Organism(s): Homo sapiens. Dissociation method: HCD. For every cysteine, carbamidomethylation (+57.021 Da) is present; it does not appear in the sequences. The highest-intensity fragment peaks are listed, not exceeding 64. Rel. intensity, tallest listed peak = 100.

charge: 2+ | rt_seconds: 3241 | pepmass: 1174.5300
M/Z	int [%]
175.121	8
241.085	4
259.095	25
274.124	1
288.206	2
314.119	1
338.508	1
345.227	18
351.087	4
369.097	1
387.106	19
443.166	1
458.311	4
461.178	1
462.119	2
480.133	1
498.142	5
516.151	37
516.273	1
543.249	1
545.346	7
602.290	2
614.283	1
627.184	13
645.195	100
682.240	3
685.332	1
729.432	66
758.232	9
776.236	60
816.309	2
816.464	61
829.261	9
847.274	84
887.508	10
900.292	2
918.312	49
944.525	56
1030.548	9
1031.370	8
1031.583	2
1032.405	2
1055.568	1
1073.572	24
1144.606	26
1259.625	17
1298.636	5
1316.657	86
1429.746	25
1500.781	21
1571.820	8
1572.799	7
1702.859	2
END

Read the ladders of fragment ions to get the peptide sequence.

The neutral mass is 2347.045 Da for the 2+ precursor at m/z 1174.5300.

Here is the y series, read from the C-terminus and starting from water plus a proton (19.018):
y1 175.121: +156.103 = R
y2 288.206: +113.085 = L/I
y3 345.227: +57.021 = G
y4 458.311: +113.084 = L/I
y5 545.346: +87.035 = S
y7 729.432: +184.086 = a gap consistent with P + S
y8 816.464: +87.032 = S
y9 887.508: +71.044 = A
y10 944.525: +57.017 = G
y11 1073.572: +129.047 = E
y12 1144.606: +71.034 = A
y13 1259.625: +115.019 = D
y14 1316.657: +57.032 = G
y15 1429.746: +113.089 = L/I
y16 1500.781: +71.035 = A
y17 1571.820: +71.039 = A
y18 1702.859: +131.039 = M
Final y -> MH+: 645.19 = residues left unassigned

Putting the steps together: [645.19]MAALGDAEGAS[184.086]SLGLR. This is not a full sequence. Leu and Ile weigh the same, so both are written L.

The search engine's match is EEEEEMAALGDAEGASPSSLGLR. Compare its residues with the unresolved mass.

645.19 Da is EEEEE, whose residues add up to 645.213.
184.086 Da is PS, whose residues add up to 184.085.
The peptide's calculated mass is 2347.049 Da.

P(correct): 90%
Fragment ions: 175.121 [y1], 288.206 [y2], 345.227 [y3], 458.311 [y4], 545.346 [y5], 729.432 [y7], 816.464 [y8], 887.508 [y9], 944.525 [y10], 1073.572 [y11], 1144.606 [y12], 1259.625 [y13], 1316.657 [y14], 1429.746 [y15], 1500.781 [y16], 1571.820 [y17], 1702.859 [y18], 259.095 [b2], 1055.568 [y11-18], 1298.636 [y14-18], 241.085 [b2-18], 274.124 [internal MAA], 461.178 [internal EEMA]